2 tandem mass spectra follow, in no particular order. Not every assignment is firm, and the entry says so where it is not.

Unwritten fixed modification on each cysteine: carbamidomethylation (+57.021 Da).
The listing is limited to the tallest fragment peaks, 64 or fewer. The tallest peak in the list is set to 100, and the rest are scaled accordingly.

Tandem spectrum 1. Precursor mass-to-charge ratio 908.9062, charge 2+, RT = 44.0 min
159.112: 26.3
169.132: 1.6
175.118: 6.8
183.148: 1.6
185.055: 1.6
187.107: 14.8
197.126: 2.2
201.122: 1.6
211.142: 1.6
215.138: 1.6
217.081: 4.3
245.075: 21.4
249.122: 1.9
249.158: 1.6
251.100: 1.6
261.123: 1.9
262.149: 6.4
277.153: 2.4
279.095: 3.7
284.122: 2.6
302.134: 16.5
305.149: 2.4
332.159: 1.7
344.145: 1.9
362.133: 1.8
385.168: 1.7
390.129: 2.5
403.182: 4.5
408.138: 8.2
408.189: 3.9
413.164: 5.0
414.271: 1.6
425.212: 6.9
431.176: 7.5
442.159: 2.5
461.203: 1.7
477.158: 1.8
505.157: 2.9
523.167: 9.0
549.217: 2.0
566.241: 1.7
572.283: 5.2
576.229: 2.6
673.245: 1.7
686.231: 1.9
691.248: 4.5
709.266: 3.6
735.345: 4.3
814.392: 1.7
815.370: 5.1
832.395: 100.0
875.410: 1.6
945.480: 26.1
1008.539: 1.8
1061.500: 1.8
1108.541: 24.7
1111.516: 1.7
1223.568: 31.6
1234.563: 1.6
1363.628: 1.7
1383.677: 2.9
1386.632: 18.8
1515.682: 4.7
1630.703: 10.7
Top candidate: SIDDYDYLPYFYSR
Estimated confidence: 75%
Other contenders: -
Explained peaks:
y6	832.395
y9	1223.568
y7	945.480
y8	1108.541
y10	1386.632
b4	431.176
y3	425.212
y1	175.118
y2	262.149
y4	572.283
y6-NH3	815.370
b4-H2O	413.164
b6-H2O	691.248
a4	403.182
y5	735.345
y3-NH3	408.189
internal DY	279.095
b6	709.266
b5-H2O	576.229
internal YDY	442.159
internal YL	277.153
internal PY	261.123
internal IDD	344.145
y6-H2O	814.392
internal LP	211.142
internal YS	251.100
internal YL-CO	249.158
b2	201.122
internal LP-CO	183.148

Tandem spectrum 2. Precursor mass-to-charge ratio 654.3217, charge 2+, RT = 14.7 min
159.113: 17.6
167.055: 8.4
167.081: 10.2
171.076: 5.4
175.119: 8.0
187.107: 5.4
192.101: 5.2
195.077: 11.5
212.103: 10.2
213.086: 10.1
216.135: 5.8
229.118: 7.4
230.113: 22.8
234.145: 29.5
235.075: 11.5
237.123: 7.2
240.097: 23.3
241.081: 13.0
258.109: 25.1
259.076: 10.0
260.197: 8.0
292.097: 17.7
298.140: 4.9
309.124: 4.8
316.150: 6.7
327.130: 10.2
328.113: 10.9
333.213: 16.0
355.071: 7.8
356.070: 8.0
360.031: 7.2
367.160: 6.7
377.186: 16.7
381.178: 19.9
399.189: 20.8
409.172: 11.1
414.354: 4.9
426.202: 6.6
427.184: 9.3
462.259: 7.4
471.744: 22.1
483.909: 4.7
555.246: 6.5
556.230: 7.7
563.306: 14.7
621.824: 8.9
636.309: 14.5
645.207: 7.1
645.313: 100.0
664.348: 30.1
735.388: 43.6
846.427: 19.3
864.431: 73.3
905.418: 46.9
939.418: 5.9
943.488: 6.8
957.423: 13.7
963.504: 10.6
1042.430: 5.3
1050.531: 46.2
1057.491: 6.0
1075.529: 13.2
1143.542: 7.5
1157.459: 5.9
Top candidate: QESVEATTEVSK
Estimated confidence: 75%
Other contenders: -
Explained peaks:
prec-H2O²⁺	645.313
y8	864.431
y10	1050.531
y7	735.388
y6	664.348
y2	234.145
b2	258.109
b2-H2O	240.097
a2	230.113
y8-H2O	846.427
internal SV-CO	159.113
y3	333.213
y5	563.306
b9-H2O	957.423
b2-NH3	241.081
b3-NH3	328.113
y9	963.504
b3-H2O	327.130
b4-NH3	427.184
b5-NH3	556.230
internal VE	229.118
y4	462.259
internal ESV	316.150
b4-H2O	426.202
b5-H2O	555.246
y2-H2O	216.135
internal SV	187.107
internal ESV-H2O	298.140

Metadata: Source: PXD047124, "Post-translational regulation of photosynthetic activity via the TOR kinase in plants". The sample is from Nicotiana benthamiana. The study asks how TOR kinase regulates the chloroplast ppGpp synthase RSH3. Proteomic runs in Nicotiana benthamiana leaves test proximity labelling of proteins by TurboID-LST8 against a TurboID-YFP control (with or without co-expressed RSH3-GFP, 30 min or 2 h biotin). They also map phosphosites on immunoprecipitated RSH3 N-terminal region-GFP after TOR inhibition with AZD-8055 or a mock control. Peptides were generated by digestion with trypsin. Fragmentation was carried out by HCD, with Q Exactive as the instrument.